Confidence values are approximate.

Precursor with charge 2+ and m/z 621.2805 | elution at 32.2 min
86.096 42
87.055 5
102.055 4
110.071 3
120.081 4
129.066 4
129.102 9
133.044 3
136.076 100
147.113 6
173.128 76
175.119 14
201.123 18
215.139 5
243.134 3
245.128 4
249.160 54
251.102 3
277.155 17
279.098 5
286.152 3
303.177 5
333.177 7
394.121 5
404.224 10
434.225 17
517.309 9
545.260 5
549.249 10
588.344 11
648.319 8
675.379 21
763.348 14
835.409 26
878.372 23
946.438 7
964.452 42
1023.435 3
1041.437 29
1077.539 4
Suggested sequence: SLYDDVDTGEK
Probability: 99%
Monoisotopic mass: 1240.5459 Da; Mass error: +0.4 ppm; Bonds covered: 8 of 10; Protein: Collagen alpha-1(XII) chain (COL12A1, Q99715); Species: Homo sapiens; Observed mass: 1240.546 Da; Stretches of unproven order: S1-L2, G9-E10
Peak assignments: 86.096 (Imm-L/I); 102.055 (Imm-E); 129.102 (y1-H2O); 136.076 (Imm-Y); 147.113 (y1); 173.128 (a2); 201.123 (b2); 251.102 (int(YD-CO)); 279.098 (int(YD)); 333.177 (y3); 394.121 (int(YDD)); 434.225 (y4); 549.249 (y5); 648.319 (y6); 763.348 (y7); 878.372 (y8); 1041.437 (y9)
Apparently also in the isolation window: YLEC[Carbamidomethyl]SALTQR/2 at m/z 620.80, with 175.119 (y1); 277.155 (b2); 303.177 (y2); 404.224 (y3); 517.309 (y4); 588.344 (y5); 675.379 (y6); 835.409 (y7); 964.452 (y8); 1077.539 (y9)

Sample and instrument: Biological source: Homo sapiens. Experimental condition: material: aortic valve leaflet; extract: 4 M guanidine hydrochloride extract (core matrisome), deglycosylated. The digest was prepared with trypsin. Measured on Q Exactive HF (HCD).